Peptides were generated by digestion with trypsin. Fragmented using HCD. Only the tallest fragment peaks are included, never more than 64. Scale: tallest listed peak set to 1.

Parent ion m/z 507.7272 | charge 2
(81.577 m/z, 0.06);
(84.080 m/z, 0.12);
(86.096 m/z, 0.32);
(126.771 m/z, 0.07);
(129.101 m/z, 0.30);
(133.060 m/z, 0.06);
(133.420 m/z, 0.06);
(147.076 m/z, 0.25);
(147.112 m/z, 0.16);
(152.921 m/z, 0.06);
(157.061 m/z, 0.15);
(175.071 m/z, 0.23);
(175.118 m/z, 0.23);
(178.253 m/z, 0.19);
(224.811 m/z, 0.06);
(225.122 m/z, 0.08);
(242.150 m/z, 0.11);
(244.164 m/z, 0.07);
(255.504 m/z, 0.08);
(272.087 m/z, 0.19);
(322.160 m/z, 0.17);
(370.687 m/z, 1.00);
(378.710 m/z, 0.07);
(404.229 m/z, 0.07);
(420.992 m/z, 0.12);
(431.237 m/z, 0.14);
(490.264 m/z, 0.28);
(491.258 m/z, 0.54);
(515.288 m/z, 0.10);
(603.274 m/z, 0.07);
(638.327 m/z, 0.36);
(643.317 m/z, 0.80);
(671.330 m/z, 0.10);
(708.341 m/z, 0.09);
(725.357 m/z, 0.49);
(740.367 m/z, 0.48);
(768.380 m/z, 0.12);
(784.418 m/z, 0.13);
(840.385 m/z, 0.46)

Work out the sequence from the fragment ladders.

Charge 2+ and m/z 507.7272 put the neutral mass of the precursor at 1013.440 Da.

From a start of water plus a proton (19.018), the y ions read from the C-terminal end:
y1 175.118: +156.100 = R
y3 404.229: +229.111 = a gap that could be Q + T
y4 491.258: +87.029 = S
y5 638.327: +147.069 = F
y6 725.357: +87.030 = S
y7 840.385: +115.028 = D
Beyond the last y ion, up to the whole peptide (MH+): 174.06 = a gap that could be A + C, or S + S

Putting the steps together: [174.06 Da]DSFS[229.111 Da]R. This is not a full sequence.

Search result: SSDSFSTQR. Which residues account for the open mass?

174.06: SS, 174.064 by calculation
229.111: TQ, 229.106 by calculation
The whole peptide comes to 1013.441 Da, against 1013.440 measured.

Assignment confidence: 99%
Fragment assignments: 147.076 [a2+]; 157.061 [b2-H2O+]; 175.071 [b2+]; 175.118 [y1+]; 272.087 [b3-H2O+]; 404.229 [y3+]; 491.258 [y4+]; 638.327 [y5+]; 708.341 [y6-NH3+]; 725.357 [y6+]; 840.385 [y7+]